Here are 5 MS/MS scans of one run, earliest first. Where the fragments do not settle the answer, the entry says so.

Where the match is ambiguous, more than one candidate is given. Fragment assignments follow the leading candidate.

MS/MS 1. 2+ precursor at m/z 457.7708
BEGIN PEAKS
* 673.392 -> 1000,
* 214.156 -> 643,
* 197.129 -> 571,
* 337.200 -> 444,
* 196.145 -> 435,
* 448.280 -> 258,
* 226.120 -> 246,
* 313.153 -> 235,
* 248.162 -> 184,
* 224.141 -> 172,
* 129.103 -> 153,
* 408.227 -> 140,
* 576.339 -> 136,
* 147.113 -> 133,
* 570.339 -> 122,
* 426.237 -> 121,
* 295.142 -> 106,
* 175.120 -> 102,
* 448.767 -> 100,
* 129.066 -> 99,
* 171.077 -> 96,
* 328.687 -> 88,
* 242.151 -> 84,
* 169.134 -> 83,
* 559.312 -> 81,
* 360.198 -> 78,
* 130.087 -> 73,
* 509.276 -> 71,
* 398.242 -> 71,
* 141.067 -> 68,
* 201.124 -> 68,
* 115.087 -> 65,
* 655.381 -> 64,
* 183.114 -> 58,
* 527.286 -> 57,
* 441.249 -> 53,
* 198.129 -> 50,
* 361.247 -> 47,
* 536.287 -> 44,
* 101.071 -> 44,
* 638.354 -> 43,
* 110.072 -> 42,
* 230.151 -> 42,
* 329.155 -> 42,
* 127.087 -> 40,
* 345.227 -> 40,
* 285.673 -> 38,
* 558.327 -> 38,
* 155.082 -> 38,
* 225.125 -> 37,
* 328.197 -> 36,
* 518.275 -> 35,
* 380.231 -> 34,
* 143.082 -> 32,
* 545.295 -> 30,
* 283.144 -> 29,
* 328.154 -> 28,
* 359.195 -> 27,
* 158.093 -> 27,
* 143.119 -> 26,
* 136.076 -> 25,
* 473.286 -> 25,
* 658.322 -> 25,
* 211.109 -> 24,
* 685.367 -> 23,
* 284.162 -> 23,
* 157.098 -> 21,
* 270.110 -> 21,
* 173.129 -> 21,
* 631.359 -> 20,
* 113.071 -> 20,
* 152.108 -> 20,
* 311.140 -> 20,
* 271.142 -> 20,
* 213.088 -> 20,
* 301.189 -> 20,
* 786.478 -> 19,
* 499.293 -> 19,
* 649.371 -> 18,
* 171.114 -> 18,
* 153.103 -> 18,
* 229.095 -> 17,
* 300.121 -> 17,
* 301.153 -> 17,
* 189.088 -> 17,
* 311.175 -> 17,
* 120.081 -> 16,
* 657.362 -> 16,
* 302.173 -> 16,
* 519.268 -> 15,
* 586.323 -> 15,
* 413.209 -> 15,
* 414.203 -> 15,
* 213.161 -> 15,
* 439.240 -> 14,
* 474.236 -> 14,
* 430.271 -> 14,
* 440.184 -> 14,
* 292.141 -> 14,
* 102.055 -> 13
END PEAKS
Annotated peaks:
101.071  a1
129.103  y1-H2O
130.087  y1-NH3
147.113  y1
173.129  int(SI-CO)
183.114  int(SI-H2O)
201.124  int(SI)
214.156  a2
224.141  b2-H2O
225.125  b2-NH3
226.120  int(PQ)
230.151  y2-H2O
242.151  b2
248.162  y2
284.162  int(SIT-H2O)
295.142  int(PQS-H2O)
302.173  int(SIT)
313.153  int(PQS)
328.197  y6-H2O 2+
328.687  y6-NH3 2+
337.200  y6 2+
361.247  y3
426.237  int(LPQS)
430.271  y4-H2O
448.280  y4
448.767  parent-H2O 2+
527.286  int(PQSIT)
536.287  b5-H2O
558.327  y5-H2O
559.312  y5-NH3
576.339  y5
649.371  b6-H2O
655.381  y6-H2O
673.392  y6
786.478  y7
Proposed sequence: QLPQSITK (prob. 99%)
Mass error: +4.1 ppm
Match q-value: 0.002
Source protein: Fibrillin-1 (FBN1, P35555)
Stretches of unproven order: none

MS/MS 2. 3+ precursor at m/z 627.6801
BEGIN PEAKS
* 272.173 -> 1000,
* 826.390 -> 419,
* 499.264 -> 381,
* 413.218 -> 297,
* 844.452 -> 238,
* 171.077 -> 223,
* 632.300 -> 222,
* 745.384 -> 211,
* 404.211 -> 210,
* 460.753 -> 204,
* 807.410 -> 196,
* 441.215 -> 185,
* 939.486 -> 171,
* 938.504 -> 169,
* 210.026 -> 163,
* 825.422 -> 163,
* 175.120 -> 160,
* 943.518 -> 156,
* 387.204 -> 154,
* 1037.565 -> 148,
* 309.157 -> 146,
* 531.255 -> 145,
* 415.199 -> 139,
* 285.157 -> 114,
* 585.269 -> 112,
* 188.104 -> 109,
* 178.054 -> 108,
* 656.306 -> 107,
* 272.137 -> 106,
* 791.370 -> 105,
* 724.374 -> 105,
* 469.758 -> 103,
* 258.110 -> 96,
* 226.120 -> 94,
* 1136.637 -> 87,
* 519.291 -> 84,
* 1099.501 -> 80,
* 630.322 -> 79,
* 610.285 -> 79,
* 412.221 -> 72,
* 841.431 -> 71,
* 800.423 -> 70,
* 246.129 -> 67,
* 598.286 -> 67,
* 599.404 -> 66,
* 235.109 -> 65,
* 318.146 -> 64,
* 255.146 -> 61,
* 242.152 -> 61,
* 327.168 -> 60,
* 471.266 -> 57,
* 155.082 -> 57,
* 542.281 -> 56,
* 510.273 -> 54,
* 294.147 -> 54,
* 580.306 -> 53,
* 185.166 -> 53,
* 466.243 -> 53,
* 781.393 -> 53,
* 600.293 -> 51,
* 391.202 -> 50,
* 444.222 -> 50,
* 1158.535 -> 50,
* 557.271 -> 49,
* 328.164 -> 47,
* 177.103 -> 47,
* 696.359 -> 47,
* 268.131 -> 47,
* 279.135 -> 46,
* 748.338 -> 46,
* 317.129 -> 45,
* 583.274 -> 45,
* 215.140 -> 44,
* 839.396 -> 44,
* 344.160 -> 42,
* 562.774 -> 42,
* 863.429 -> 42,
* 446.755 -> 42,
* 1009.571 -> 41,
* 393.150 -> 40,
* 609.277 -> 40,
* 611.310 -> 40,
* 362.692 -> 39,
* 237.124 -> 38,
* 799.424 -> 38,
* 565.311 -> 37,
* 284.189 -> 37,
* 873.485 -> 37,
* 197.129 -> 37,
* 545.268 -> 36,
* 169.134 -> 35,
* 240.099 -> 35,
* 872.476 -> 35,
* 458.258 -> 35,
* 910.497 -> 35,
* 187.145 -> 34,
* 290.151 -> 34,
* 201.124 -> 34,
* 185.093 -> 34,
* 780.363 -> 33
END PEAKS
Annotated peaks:
169.134  int(VP-CO)
175.120  y1
187.145  int(TL-CO)
197.129  int(VP)
215.140  int(TL)
226.120  int(PQ)
255.146  y2-NH3
272.137  b2
272.173  y2
290.151  b6-NH3 2+
309.157  int(PQT-H2O)
327.168  int(PQT)
362.692  b7 2+
387.204  y3
404.211  b8-H2O 2+
413.218  b8 2+
444.222  y4
460.753  b9-H2O 2+
469.758  b9 2+
471.266  a5
499.264  b5
519.291  b10 2+
531.255  y5
632.300  y6
724.374  b7
745.384  y7
807.410  b8-H2O
825.422  b8
844.452  y8
938.504  b9
943.518  y9
1037.565  b10
1136.637  b11
Proposed sequence: RN(+0.98)AGVPQTLVVITSGDPR (prob. 90%)
Mass error: +3.7 ppm
Source protein: Collagen alpha-5(VI) chain (COL6A5, A8TX70)
Stretches of unproven order: R1-N2, A3-V5, P6-Q7

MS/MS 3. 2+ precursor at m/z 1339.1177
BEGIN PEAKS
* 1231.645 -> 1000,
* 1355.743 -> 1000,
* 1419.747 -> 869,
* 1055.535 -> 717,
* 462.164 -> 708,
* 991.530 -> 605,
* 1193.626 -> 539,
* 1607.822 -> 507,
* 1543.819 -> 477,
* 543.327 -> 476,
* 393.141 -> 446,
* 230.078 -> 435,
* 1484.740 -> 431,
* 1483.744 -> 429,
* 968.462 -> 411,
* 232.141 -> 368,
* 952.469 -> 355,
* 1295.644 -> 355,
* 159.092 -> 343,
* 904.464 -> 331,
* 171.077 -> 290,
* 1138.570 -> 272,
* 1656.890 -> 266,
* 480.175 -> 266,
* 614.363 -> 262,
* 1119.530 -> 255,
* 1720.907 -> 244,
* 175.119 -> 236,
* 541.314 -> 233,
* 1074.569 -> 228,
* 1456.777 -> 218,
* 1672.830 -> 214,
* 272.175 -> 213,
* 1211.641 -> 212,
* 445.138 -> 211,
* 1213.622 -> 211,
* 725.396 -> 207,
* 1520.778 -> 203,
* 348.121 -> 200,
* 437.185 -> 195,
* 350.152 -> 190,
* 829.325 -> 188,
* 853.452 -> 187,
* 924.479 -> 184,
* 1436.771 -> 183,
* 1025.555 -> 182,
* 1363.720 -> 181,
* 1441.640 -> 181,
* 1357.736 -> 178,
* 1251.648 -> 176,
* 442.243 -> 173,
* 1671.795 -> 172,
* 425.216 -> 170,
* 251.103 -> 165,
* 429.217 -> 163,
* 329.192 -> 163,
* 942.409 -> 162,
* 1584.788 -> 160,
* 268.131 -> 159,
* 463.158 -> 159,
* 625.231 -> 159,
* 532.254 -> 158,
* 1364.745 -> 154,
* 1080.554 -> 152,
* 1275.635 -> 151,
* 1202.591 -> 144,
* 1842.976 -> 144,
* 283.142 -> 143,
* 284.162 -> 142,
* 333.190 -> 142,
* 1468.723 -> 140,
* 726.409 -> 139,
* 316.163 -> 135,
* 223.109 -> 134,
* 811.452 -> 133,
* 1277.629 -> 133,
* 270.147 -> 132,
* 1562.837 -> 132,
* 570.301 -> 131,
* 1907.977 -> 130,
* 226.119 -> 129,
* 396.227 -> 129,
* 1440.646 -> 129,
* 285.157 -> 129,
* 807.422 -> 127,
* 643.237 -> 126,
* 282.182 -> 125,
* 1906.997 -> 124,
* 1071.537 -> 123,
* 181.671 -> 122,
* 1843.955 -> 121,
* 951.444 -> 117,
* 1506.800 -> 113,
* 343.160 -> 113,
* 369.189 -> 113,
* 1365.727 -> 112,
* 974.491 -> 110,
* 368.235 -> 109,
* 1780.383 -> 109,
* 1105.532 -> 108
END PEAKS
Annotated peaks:
159.092  imm(W)
175.119  y1
230.078  b2
232.141  y2
316.163  y3-NH3
333.190  y3
393.141  b3
462.164  b4-H2O
480.175  b4
543.327  y5
614.363  y6
625.231  b5-H2O
643.237  b5
829.325  b6
942.409  b7
1055.535  y10-CH4SO
1119.530  y10
1483.744  y14-CH4SO
1484.740  y14-CH4SO isotope
1584.788  y15-CH4SO
Proposed sequence: NDYSYWLSTPALM(+15.99)PM(+15.99)NM(+15.99)APITGR (prob. 35%); or NDYSYWLSTPALM(+15.99)P(+15.99)MNM(+15.99)APITGR (prob. 15%); or NDYSYWLSTPALM(+15.99)P(+15.99)M(+15.99)NMAPITGR (prob. 15%)
The peaks do not settle the modification site.

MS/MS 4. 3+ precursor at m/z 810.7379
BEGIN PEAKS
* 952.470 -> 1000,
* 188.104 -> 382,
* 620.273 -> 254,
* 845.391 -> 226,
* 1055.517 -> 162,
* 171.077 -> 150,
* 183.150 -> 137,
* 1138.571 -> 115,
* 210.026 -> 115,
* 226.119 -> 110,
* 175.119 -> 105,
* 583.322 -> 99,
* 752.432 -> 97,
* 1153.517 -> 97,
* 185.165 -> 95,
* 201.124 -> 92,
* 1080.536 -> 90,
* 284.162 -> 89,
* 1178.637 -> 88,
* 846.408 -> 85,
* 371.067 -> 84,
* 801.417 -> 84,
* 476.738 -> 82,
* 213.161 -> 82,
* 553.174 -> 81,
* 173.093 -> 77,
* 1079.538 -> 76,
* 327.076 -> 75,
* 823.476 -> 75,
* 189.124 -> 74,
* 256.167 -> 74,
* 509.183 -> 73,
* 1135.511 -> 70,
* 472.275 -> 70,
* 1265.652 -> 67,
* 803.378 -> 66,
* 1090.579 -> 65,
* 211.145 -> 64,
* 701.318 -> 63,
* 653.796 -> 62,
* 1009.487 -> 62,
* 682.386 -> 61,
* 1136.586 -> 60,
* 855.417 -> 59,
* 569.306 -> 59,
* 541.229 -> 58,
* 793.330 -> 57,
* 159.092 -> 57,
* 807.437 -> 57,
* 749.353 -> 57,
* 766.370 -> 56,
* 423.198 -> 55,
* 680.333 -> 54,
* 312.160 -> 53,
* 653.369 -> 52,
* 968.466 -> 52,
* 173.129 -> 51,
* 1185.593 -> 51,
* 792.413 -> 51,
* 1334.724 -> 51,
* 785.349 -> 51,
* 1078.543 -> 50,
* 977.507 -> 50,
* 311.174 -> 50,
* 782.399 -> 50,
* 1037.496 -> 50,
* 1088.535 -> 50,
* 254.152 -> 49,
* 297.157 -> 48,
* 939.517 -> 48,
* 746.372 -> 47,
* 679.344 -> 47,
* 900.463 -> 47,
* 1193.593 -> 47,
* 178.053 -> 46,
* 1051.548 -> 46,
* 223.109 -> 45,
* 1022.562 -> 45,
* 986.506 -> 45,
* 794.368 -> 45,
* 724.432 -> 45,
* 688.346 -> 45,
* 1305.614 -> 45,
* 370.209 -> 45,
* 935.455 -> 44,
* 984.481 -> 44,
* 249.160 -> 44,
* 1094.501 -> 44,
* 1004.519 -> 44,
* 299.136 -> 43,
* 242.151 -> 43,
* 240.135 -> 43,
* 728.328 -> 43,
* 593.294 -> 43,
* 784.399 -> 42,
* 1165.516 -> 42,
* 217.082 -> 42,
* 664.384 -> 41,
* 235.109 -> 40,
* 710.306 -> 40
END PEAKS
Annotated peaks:
217.082  b2
423.198  y7 2+
620.273  y5
749.353  b7
845.391  y7
1037.496  y9-H2O
1055.517  y9
1165.516  b11
1265.652  y11
Proposed sequence: SEFSQVASN(+0.98)TIPLPLPQPN(+0.98)TC(+57.02)K (prob. 35%)

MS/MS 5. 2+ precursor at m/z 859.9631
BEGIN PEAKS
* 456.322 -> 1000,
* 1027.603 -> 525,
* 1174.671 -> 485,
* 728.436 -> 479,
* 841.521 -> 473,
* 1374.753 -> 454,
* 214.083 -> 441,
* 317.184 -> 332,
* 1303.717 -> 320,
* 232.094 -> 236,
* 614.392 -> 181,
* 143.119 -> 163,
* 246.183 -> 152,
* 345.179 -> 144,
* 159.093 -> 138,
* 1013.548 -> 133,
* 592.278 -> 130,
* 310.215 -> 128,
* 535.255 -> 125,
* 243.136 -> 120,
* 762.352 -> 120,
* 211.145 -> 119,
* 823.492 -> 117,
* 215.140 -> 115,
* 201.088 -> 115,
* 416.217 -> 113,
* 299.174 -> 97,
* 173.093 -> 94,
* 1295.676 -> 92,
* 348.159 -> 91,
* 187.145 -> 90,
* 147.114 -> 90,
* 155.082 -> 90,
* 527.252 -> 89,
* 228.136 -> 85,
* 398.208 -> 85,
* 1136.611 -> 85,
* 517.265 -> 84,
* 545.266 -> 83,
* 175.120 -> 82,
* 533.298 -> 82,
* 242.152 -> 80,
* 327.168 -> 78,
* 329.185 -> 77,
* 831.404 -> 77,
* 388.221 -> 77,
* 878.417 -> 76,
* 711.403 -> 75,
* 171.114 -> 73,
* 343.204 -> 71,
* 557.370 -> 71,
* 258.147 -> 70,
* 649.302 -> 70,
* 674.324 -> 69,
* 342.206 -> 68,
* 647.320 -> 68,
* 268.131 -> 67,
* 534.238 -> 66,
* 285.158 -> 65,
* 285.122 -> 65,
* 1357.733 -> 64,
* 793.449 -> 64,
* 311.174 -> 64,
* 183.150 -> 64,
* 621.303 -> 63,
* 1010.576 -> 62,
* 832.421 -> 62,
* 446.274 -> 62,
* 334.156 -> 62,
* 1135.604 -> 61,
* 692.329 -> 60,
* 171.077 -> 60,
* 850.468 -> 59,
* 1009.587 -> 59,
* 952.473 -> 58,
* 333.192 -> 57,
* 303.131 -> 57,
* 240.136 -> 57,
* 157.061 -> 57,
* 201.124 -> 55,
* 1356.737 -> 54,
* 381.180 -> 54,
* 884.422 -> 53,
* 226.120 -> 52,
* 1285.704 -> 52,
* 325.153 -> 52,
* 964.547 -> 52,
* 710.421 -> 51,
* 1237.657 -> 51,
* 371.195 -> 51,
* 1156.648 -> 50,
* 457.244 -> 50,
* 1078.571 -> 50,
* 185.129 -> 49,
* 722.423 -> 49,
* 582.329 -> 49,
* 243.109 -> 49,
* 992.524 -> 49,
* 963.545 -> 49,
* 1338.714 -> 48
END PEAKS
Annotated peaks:
143.119  int(GI-CO)
147.114  y1
157.061  b2-H2O
159.093  imm(W)
171.114  int(GI)
173.093  int(AE-CO)
183.150  int(PL-CO)
185.129  int(IA)
201.088  int(AE)
211.145  int(PL)
214.083  b3-H2O
228.136  int(IN)
232.094  b3
240.136  int(SGI-H2O)
242.152  int(GIA)
246.183  y2
258.147  int(SGI)
285.158  int(ING)
310.215  int(PLV)
317.184  a4
327.168  b4-H2O
329.185  int(SGIA)
334.156  int(FW)
345.179  b4
348.159  int(AEF)
371.195  int(GIAE)
388.221  a5
398.208  b5-H2O
416.217  b5
456.322  y4
517.265  a6
527.252  b6-H2O
534.238  int(AEFW)
545.266  b6
557.370  y5
614.392  y6
674.324  b7-H2O
692.329  b7
710.421  y7-H2O
711.403  y7-NH3
728.436  y7
841.521  y8
878.417  b8
1009.587  y9-H2O
1010.576  y9-NH3
1027.603  y9
1174.671  y10
1285.704  y11-H2O
1303.717  y11
1356.737  y12-H2O
1357.733  y12-NH3
1374.753  y12
Proposed sequence: SSGIAEFWINGTPLVK (prob. 99%)
Mass error: +4.5 ppm
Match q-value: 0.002
Source protein: Serum amyloid P-component (APCS, P02743)
Stretches of unproven order: S1-G3, P13-L14

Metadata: Taxonomy: Homo sapiens. Experimental condition: material: decellularized lung tissue. The protease here was trypsin. Tandem mass spectra were obtained on Orbitrap Fusion Lumos by means of HCD fragmentation.